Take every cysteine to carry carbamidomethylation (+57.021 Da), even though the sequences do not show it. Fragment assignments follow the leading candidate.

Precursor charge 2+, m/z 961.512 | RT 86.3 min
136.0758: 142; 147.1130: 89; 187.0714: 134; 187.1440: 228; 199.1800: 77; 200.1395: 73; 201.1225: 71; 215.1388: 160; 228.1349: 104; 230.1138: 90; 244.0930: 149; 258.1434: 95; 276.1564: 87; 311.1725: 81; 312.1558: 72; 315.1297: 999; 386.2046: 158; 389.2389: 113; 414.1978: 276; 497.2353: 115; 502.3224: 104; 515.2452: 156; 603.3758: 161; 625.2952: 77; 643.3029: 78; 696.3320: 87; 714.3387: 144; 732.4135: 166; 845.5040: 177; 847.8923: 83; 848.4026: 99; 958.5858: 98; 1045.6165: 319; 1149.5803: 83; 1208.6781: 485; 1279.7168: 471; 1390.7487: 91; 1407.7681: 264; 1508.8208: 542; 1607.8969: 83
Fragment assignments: y1 +K at 147.1130; y2 +E at 276.1564; y3 +L at 389.2389; y4 +L at 502.3224; y5 +T at 603.3758; y6 +E at 732.4135; y7 +L at 845.5040; y8 +L at 958.5858; y9 +S at 1045.6165; y10 +Y at 1208.6781; y11 +A at 1279.7168; y12 +Q at 1407.7681; y13 +T at 1508.8208; y14 +V at 1607.8969; b2 +AD at 187.0714; b3 +Q at 315.1297; b4 +V at 414.1978; b5 +T at 515.2452; b6 +Q at 643.3029; b7 +A at 714.3387; y2-H2O at 258.1434; y12-NH3 at 1390.7487; b5-H2O at 497.2353; b6-H2O at 625.2952; b7-H2O at 696.3320; a4 at 386.2046; internal TL-CO at 187.1440; internal QV-CO at 200.1395; internal VT at 201.1225; internal TL at 215.1388; internal QV at 228.1349; internal TQ at 230.1138; internal DQ at 244.0930; immonium Y at 136.0758
Potential peptides: {"ADQVTQAYSLLETLLEK": 0.99}
Calculated monoisotopic mass: 1921.0044 Da
Intensity explained: 93%
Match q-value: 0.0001
Protein: Glutathione S-transferase (PSYICH_LOCUS7265, A0A9P0CW63)
Taxon: Psylliodes chrysocephalus
Observed mass: 1921.009 Da

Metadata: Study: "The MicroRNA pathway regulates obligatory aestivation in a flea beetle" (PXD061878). The sample analysed here came from Psylliodes chrysocephalus. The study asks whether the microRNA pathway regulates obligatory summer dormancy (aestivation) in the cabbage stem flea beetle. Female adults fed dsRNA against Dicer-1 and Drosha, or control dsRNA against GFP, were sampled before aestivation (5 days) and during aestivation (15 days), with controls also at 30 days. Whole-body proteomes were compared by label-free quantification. Recorded for this sample: material: whole body, adult females (pool of 4). The protease used was trypsin. Mass spectrometer: Q Exactive. Fragmentation method: HCD.